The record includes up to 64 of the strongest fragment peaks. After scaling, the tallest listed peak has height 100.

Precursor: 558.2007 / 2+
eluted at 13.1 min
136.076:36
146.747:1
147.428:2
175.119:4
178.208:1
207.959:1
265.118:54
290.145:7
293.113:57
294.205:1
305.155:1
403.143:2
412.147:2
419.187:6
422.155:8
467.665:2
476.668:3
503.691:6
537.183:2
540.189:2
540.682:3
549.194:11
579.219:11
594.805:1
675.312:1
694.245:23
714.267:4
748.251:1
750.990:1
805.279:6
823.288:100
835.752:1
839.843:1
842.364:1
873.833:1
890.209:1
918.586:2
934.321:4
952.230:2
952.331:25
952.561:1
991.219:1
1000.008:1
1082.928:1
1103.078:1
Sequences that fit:
* YEEDC[+57.0215]EDR (confidence 0.99)
Bond coverage: 7 of 7
Precursor neutral mass: 1114.387 Da
Residues whose order the peaks leave open: none
Annotated peaks: y6 = 823.29; b2 = 293.11; a2 = 265.12; imm Y = 136.08; y7 = 952.33; y5 = 694.25; prec-H2O++ = 549.19; y4 = 579.22; b3 = 422.16; y2 = 290.15; y3 = 419.19; y6-H2O = 805.28; y1 = 175.12; y7-H2O = 934.32; y7++ = 476.67; y6++ = 412.15; y7-H2O++ = 467.67; y6-H2O++ = 403.14; b4 = 537.18

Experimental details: Sample details: run type: standard. Fragmentation = HCD. These are synthetic peptides, not a digest.